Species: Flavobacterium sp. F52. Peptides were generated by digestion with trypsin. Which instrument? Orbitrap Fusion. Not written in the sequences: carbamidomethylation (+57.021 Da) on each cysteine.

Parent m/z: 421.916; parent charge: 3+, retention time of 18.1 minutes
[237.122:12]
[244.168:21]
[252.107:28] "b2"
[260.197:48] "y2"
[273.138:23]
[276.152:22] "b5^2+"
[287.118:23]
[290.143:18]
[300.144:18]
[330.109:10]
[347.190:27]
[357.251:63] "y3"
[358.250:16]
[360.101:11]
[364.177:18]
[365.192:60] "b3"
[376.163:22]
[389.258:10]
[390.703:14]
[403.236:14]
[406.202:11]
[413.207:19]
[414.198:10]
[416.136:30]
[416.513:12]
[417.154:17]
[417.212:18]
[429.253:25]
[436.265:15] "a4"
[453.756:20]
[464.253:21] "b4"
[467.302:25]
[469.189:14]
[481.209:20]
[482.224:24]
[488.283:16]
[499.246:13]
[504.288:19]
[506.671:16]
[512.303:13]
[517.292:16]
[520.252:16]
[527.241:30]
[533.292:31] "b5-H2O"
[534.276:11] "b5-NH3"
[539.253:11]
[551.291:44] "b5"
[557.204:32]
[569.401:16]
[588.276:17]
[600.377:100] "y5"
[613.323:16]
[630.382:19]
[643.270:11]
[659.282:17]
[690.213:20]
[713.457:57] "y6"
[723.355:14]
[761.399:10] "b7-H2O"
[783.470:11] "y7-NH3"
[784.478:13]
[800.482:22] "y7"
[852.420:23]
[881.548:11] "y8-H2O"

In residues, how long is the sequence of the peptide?
The peptide is 11 residues long.

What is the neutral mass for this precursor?
It comes to 1262.726 Da, via (m/z − 1.00728) × 3.

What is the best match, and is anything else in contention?
HNIVSLDKPLK
Confidence: confident

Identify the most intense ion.
Ion: y5. m/z: 600.377. Corresponds to the last 5 residues (DKPLK), charge 1+.

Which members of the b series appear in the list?
b2, b3, b4 and b5.

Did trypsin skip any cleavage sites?
No missed cleavages.